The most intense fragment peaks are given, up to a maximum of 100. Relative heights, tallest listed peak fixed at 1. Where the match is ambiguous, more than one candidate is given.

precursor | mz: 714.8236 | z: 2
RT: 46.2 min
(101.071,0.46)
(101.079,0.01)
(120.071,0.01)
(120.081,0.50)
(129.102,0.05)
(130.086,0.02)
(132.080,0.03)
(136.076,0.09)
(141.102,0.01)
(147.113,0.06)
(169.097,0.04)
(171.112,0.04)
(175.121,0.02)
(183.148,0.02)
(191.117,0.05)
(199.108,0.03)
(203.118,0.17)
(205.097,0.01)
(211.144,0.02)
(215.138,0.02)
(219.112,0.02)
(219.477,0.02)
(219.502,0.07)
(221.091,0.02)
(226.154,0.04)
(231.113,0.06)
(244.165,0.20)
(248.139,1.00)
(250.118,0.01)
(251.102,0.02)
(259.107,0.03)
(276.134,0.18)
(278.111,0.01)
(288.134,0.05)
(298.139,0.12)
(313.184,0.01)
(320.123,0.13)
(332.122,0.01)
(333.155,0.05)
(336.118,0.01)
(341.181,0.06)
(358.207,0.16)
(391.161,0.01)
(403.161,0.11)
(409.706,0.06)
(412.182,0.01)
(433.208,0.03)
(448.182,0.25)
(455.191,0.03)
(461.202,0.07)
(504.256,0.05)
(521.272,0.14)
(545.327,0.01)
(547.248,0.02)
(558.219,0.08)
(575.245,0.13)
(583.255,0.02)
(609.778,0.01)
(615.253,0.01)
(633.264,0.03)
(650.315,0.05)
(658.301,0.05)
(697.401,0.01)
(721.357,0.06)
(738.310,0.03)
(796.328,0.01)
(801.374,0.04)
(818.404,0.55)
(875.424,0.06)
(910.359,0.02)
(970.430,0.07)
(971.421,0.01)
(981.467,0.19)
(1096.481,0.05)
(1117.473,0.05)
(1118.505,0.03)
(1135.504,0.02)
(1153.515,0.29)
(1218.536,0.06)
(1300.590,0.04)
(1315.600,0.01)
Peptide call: (+57.02)-AFGDYPAEYNPK
Probability correct: 85%
Molecular formula: C66H89N15O21
Theoretical neutral mass: 1427.6357 Da
Error: -2.2 ppm
Explained intensity: 76%
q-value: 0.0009
Measured neutral mass: 1427.633 Da
Annotated peaks:
a_1: 101.071
Imm-F: 120.081
y_1-H2O: 129.102
y_1-NH3: 130.086
Imm-Y: 136.076
internal-PA-CO: 141.102
y_1: 147.113
internal-PA: 169.097
internal-FG: 205.097
y_2-H2O: 226.154
y_2: 244.165
a_2: 248.139
internal-YN-CO: 250.118
b_2: 276.134
internal-YN: 278.111
internal-PAE: 298.139
internal-FGD: 320.123
b_3: 333.155
internal-GDY: 336.118
y_3-NH3: 341.181
y_3: 358.207
y_7 2+: 409.706
b_4: 448.182
internal-YPAE: 461.202
y_4: 521.272
internal-PAEYN: 575.245
y_5: 650.315
y_6: 721.357
y_7-NH3: 801.374
y_7: 818.404
y_8: 981.467
y_10-H2O: 1135.504
y_10: 1153.515
y_11: 1300.590

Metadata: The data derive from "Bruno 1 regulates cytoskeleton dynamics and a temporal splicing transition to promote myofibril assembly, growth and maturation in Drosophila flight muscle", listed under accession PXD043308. The biological material was derived from Drosophila melanogaster. Recorded for this sample: material: flight muscle. Digested with trypsin. Peptides were fragmented with HCD and the spectra were recorded on Q Exactive HF.